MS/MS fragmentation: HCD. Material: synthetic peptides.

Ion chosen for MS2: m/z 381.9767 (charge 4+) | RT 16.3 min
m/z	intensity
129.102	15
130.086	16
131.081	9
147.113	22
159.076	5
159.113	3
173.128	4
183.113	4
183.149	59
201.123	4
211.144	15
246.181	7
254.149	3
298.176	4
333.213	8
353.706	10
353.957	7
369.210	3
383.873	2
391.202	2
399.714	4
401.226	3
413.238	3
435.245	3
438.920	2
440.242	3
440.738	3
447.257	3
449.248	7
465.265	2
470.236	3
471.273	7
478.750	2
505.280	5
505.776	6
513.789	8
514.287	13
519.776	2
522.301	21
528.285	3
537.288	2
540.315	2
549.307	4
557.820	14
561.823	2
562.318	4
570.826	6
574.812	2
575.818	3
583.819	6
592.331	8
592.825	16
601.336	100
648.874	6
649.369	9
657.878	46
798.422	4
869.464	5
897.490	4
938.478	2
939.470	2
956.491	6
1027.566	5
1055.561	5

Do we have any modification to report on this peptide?
No reportable modification.

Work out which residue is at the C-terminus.
K, lysine.

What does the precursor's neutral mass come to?
Result 1523.878 Da; calc: (m/z − 1.00728) × 4.

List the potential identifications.
IPLSAPRKNTNSVK
Estimated confidence: firm, 99%

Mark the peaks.
* 601.336 = y11²⁺
* 183.149 = a2
* 657.878 = y12²⁺
* 147.113 = y1
* 522.301 = y9²⁺
* 592.825 = y11-NH3²⁺
* 130.086 = y1-NH3
* 129.102 = y1-H2O
* 211.144 = b2
* 557.820 = y10²⁺
* 353.706 = y13⁴⁺
* 131.081 = internal SA-CO
* 649.369 = y12-NH3²⁺
* 333.213 = y3
* 592.331 = y11-H2O²⁺
* 513.789 = y9-NH3²⁺
* 246.181 = y2
* 353.957 = y13⁴⁺ 13C
* 471.273 = y13³⁺
* 648.874 = y12-H2O²⁺
* 159.076 = internal SA
* 298.176 = internal PLS
* 549.307 = y10-NH3²⁺
* 201.123 = internal LS
* 173.128 = internal LS-CO
* 183.113 = internal LS-H2O
* 447.257 = y4
* 401.226 = y11³⁺
* 369.210 = internal PLSA
* 465.265 = y8-NH3²⁺
* 438.920 = y12³⁺